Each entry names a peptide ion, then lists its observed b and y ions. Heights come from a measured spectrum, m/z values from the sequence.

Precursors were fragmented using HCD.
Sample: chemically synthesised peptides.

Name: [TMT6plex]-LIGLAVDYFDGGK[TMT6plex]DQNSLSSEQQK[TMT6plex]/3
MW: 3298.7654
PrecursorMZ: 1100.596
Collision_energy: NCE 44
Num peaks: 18
343.254 100 b1
376.276 30 y1
456.338 38 b2
504.334 14 y2
513.360 62 b3
626.444 35 b4
632.393 9 y3
697.481 24 b5
761.435 5 y4
796.549 6 b6
848.468 6 y5
911.576 19 b7
935.500 8 y6
1048.584 3 y7
1135.616 2 y8
1249.659 2 y9
1336.735 2 b10
1377.717 1 y10

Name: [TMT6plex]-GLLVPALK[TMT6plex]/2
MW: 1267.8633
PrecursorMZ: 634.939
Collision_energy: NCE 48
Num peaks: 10
287.192 53 b1
376.276 34 y1
400.276 100 b2
489.360 13 y2
513.360 74 b3
560.397 6 y3
612.428 17 b4
657.450 31 y4
756.518 3 y5
780.518 2 b6

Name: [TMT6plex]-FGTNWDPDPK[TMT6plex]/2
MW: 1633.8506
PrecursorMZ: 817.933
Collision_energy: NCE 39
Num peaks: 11
376.276 11 y1
377.239 9 b1
434.260 5 b2
473.328 100 y2
535.308 5 b3
588.355 1 y3
649.351 10 b4
685.408 9 y4
835.430 3 b5
950.457 23 b6
1162.537 7 b8

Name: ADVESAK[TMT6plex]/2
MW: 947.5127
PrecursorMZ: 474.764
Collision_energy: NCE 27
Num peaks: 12
187.071 10 b2
286.140 26 b3
332.197 3 y4²⁺
376.276 41 y1
381.732 4 y5²⁺
415.182 15 b4
447.313 35 y2
502.214 3 b5
534.345 100 y3
573.251 22 b6
663.387 51 y4
762.456 3 y5

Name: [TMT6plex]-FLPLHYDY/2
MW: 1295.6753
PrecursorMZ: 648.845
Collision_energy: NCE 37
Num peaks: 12
182.081 2 y1
297.108 3 y2
377.239 15 b1
419.263 11 b5²⁺
490.323 46 b2
500.795 1 b6²⁺
558.308 7 b7²⁺
587.375 14 b3
597.230 4 y4
700.460 100 b4
807.367 1 y6
837.518 4 b5

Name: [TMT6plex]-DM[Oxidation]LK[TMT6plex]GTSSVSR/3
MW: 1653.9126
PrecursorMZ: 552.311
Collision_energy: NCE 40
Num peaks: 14
175.119 95 y1
262.151 5 y2
345.197 100 b1
448.251 11 y4
481.791 5 b4²⁺
492.233 5 b2
525.809 21 y8²⁺
535.283 21 y5
582.351 26 y9²⁺
604.341 5 b7²⁺
636.331 5 y6
647.857 16 b8²⁺
655.869 5 y10²⁺
693.353 21 y7

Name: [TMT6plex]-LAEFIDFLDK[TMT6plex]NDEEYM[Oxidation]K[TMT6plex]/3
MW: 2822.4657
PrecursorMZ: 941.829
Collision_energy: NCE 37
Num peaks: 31
343.254 78 b1
376.276 41 y1
414.291 46 b2
523.311 4 y2
543.334 83 b3
686.374 7 y3
690.402 55 b4
765.897 26 y8²⁺
803.486 28 b5
815.417 4 y4
823.411 2 y9²⁺
825.979 14 b10²⁺
879.953 3 y10²⁺
883.000 13 b11²⁺
918.513 100 b6
940.514 62 b12²⁺
944.460 13 y5
953.487 11 y11²⁺
1005.035 21 b13²⁺
1011.001 3 y12²⁺
1059.487 2 y6
1065.582 23 b7
1067.543 2 y13²⁺
1069.557 29 b14²⁺
1141.077 3 y14²⁺
1151.088 12 b15²⁺
1178.666 13 b8
1205.598 2 y15²⁺
1224.606 4 b16²⁺
1241.117 5 y16²⁺
1293.693 60 b9

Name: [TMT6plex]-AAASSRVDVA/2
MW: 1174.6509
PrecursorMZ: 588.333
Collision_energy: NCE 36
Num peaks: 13
189.123 3 y2
301.207 11 b1
372.244 6 b2
387.227 14 b6²⁺
436.761 2 b7²⁺
443.282 8 b3
494.275 100 b8²⁺
530.314 9 b4
543.809 8 b9²⁺
617.346 3 b5
733.384 2 y7
804.421 3 y8
875.458 5 y9

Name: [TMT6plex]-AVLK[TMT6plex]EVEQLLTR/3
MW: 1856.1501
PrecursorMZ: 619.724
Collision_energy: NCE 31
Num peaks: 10
175.119 50 y1
500.334 50 b5²⁺
549.868 50 b6²⁺
614.389 100 b7²⁺
678.419 75 b8²⁺
729.448 25 y10²⁺
734.961 75 b9²⁺
778.982 25 y11²⁺
791.503 50 b10²⁺
842.026 50 b11²⁺

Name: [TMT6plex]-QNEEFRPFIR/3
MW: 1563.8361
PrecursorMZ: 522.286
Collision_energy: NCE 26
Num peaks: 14
120.081 1 immonium F
175.119 15 y1
266.666 2 y4²⁺
358.229 1 b1
418.250 100 y6²⁺
472.272 4 b2
482.772 18 y7²⁺
517.267 17 b6²⁺
532.324 17 y4
601.314 14 b3
604.315 2 y9²⁺
639.327 10 b8²⁺
695.869 32 b9²⁺
730.357 44 b4

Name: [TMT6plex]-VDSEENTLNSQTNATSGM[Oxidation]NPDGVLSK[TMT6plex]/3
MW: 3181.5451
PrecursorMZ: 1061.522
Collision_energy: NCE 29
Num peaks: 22
376.276 21 y1
463.308 42 y2
472.784 19 y7²⁺
529.806 15 y8²⁺
576.392 55 y3
660.340 6 b4
675.350 7 y11²⁺
675.460 8 y4
732.482 30 y5
789.383 6 b5
903.426 9 b6
944.561 100 y7
1004.473 8 b7
1058.604 26 y8
1117.557 39 b8
1231.600 34 b9
1262.661 9 y10
1349.693 23 y11
1446.691 6 b11
1450.741 8 y12
1547.739 7 b12
1661.782 6 b13

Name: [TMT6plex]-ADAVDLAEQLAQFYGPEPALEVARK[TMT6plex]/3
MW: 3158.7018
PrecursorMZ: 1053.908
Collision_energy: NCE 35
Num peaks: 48
301.207 8 b1
302.211 2 y3²⁺
351.745 8 y4²⁺
376.276 13 y1
416.234 32 b2
472.808 2 y6²⁺
487.271 19 b3
532.377 3 y2
556.853 52 y8²⁺
586.340 25 b4
603.414 6 y3
621.374 1 y9²⁺
669.901 35 y10²⁺
698.411 46 y11²⁺
701.367 100 b5
702.482 9 y4
779.943 33 y12²⁺
814.451 72 b6
831.525 8 y5
853.477 23 y13²⁺
885.488 80 b7
917.507 13 y14²⁺
944.609 6 y6
953.025 14 y15²⁺
1009.567 7 y16²⁺
1014.531 61 b8
1073.597 5 y17²⁺
1112.699 59 y8
1138.118 4 y18²⁺
1142.589 60 b9
1173.636 5 y19²⁺
1230.178 6 y20²⁺
1241.741 7 y9
1255.673 28 b10
1287.692 4 y21²⁺
1326.710 28 b11
1338.794 47 y10
1372.745 5 y23²⁺
1395.816 79 y11
1430.258 2 y24²⁺
1454.769 12 b12
1558.879 41 y12
1601.837 5 b13
1705.948 18 y13
1764.901 2 b14
1821.922 2 b15
1834.006 6 y14
1905.043 6 y15